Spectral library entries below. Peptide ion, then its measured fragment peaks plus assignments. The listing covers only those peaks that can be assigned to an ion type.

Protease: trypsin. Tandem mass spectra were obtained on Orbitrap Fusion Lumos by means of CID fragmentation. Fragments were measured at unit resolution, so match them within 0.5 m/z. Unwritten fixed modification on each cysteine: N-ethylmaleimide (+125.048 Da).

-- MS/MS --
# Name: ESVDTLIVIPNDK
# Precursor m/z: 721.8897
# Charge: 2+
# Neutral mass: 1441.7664
|| m/z || 相対強度 || 帰属 ||
|| 473.08 || 1.00 || y4 ||
|| 513.92 || 0.05 || b5-H2O ||
|| 586.10 || 0.57 || y5 ||
|| 627.07 || 0.12 || b6-H2O ||
|| 645.07 || 0.12 || b6 ||
|| 645.97 || 0.04 || b6 13C ||
|| 685.12 || 0.39 || y6 ||
|| 712.66 || 0.20 || p-H2O 2+ ||
|| 740.20 || 0.13 || b7-H2O ||
|| 758.18 || 0.11 || b7 ||
|| 798.22 || 0.32 || y7 ||
|| 839.26 || 0.37 || b8-H2O ||
|| 857.24 || 0.23 || b8 ||
|| 911.36 || 0.09 || y8 ||
|| 952.31 || 0.34 || b9-H2O ||
|| 970.35 || 0.32 || b9 ||
|| 1127.49 || 0.05 || y10 ||
Estimated confidence: very strong

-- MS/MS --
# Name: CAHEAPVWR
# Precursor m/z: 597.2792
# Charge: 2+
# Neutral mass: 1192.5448
|| m/z || 相対強度 || 帰属 ||
|| 344.10 || 0.07 || y2-NH3 ||
|| 361.16 || 0.12 || y2 ||
|| 409.06 || 0.18 || a3 ||
|| 437.05 || 0.36 || b3 ||
|| 447.66 || 0.55 || y7 2+ ||
|| 538.10 || 0.09 || a4 ||
|| 557.11 || 1.00 || y4 ||
|| 566.00 || 0.61 || b4 ||
|| 588.15 || 0.43 || p-H2O 2+ ||
|| 628.14 || 0.67 || y5 ||
|| 637.00 || 0.56 || b5 ||
|| 739.10 || 0.09 || y6-H2O ||
|| 757.12 || 0.84 || y6 ||
|| 833.07 || 0.20 || b7 ||
|| 894.35 || 0.32 || y7 ||
|| 1019.26 || 0.10 || b8 ||
Estimated confidence: very strong